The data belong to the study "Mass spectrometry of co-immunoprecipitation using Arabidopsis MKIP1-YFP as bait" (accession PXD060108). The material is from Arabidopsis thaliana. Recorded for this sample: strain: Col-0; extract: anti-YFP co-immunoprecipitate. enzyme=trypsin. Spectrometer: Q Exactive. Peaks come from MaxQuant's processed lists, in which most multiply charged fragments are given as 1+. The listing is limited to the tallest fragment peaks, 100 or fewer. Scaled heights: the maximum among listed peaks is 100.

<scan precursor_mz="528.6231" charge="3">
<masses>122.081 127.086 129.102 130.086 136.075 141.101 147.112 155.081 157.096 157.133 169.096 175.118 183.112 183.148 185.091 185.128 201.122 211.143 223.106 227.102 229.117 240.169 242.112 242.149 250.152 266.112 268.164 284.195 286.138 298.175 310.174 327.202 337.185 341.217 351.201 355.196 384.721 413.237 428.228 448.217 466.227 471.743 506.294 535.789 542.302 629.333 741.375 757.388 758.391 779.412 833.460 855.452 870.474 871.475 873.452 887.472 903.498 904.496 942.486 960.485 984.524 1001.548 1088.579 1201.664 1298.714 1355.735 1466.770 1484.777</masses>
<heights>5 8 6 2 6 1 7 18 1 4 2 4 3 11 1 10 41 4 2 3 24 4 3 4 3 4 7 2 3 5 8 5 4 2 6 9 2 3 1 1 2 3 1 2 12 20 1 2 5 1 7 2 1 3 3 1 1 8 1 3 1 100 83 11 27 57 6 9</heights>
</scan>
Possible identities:
1) VEGPISPAGNRPVYK	99%
Elemental formula: C71H114N20O21 | Calculated monoisotopic mass: 1582.8467 Da | Precursor error: +0.5 ppm | Share of listed intensity explained: 81% | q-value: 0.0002 | Protein: 7-dehydrocholesterol reductase (DWF5, Q9LDU6) | Residues: 89-103 | Measured neutral mass: 1582.847 Da | Residues the ladder does not order: G9-R11, P12-V13
Peak identities:
ion	m/z
y1	147.112
y2	310.174
y4	506.294
y7	833.460
y8	904.496
y9	1001.548
y10	1088.579
y11	1201.664
y12	1298.714
y13	1355.735
y14	1484.777
b2	229.117
b3	286.138
y1-H2O	129.102
y1-NH3	130.086
y8-NH3	887.472
y9-NH3	984.524
y10-H2O 2+	535.789
y14-H2O	1466.770
b13-NH3 2+	629.333
a2	201.122
int. GP-CO	127.086
int. PA-CO	141.101
int. GP	155.081
int. SP-CO	157.096
int. PA	169.096
int. PI-CO	183.148
int. SP	185.091
int. PI	211.143
int. GPI	268.164
int. PIS	298.175
int. GPIS	355.196
imm(Y)	136.075